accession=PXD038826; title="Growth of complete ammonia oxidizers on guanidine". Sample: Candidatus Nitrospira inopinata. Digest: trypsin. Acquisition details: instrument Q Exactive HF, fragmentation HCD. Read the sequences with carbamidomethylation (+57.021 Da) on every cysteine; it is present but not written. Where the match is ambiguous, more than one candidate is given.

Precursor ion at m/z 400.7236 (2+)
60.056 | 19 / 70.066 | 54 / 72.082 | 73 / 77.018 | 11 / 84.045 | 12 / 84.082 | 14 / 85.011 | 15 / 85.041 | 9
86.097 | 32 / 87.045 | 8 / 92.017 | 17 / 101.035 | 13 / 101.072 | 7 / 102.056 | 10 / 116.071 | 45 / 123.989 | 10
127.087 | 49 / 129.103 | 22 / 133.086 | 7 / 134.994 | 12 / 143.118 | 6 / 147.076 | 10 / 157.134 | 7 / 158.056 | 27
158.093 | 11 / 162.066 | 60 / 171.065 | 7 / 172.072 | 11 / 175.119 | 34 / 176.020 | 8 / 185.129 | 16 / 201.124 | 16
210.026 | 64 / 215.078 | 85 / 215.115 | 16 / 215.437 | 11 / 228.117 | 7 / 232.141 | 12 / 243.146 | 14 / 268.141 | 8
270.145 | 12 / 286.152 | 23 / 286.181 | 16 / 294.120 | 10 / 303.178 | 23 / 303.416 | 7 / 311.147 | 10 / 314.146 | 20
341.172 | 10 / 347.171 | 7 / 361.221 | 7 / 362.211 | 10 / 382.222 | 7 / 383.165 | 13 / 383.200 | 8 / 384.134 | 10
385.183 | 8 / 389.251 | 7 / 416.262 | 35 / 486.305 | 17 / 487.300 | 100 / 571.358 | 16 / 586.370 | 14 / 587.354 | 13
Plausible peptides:
1) [+43.0058]-GGGVALAGR (probable)
Error: +3.2 ppm | Bonds covered: 8 of 8 | From protein: Shikimate dehydrogenase (NADP(+)) (aroE, A0A0S4KSJ4) | Residues: 116-124 | Taxon: Candidatus Nitrospira | Precursor neutral mass: 799.433 Da
Peak annotations: 175.12 y1, 232.14 y2, 303.18 y3, 416.26 y4, 487.30 y5, 586.37 y6, 101.04 b1, 158.06 b2, 215.08 b3, 314.15 b4, 385.18 b5, 158.09 y1-NH3, 215.12 y2-NH3, 286.15 y3-NH3, 157.13 int(AL-CO), 185.13 int(AL), 72.08 V immonium, 86.10 L/I immonium